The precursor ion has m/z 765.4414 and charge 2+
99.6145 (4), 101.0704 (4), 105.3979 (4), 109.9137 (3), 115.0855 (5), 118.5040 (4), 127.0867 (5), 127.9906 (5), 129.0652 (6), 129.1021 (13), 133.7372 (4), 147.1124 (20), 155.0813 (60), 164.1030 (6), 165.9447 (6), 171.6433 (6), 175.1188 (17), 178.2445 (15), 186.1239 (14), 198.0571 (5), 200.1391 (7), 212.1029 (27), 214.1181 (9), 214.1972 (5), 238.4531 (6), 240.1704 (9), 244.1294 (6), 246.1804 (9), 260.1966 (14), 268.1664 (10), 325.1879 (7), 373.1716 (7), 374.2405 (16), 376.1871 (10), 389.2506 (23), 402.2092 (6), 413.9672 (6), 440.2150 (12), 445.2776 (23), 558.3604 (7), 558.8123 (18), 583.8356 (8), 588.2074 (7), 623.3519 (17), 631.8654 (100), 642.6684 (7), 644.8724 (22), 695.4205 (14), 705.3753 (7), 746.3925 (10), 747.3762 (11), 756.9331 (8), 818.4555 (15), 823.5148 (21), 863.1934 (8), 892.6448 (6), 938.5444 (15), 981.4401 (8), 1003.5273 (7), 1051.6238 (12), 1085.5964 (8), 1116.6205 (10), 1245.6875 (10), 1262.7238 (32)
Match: [Delta:H(2)C(2)]-AGLPNLDKHIANLK - 0.85; something else - 0.15
Explained intensity: 57%
Bond coverage: 11 of 13
Protein match: Formate--tetrahydrofolate ligase (fhs, A0A2D3NBK1)
Protein positions: 354-367
Measured neutral mass: 1528.868 Da
Stretches of unproven order: A1-G2, P4-N5
Marked peaks: 127.0867 -> a2; 129.1021 -> y1-H2O; 147.1124 -> y1; 155.0813 -> b2; 212.1029 -> internal-PN; 240.1704 -> a3; 244.1294 -> internal-DK; 260.1966 -> y2; 268.1664 -> b3; 325.1879 -> internal-LPN; 374.2405 -> y3; 440.2150 -> internal-PNLD; 445.2776 -> y4; 558.3604 -> y5; 623.3519 -> y11-NH3 2+; 631.8654 -> y11 2+; 695.4205 -> y6; 756.9331 -> prec-NH3 2+; 823.5148 -> y7; 938.5444 -> y8; 1051.6238 -> y9; 1245.6875 -> y11-NH3; 1262.7238 -> y11

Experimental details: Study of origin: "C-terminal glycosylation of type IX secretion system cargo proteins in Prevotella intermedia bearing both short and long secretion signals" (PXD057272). Sampled organism(s): Prevotella intermedia ATCC 25611 = DSM 20706. Sample details: strain: ATCC 25611; medium: brain-heart infusion and tryptic soy broth with hemin, vitamin K and cysteine; time: 24 h growth. The digestion used trypsin. Acquisition was done on Orbitrap Fusion Lumos.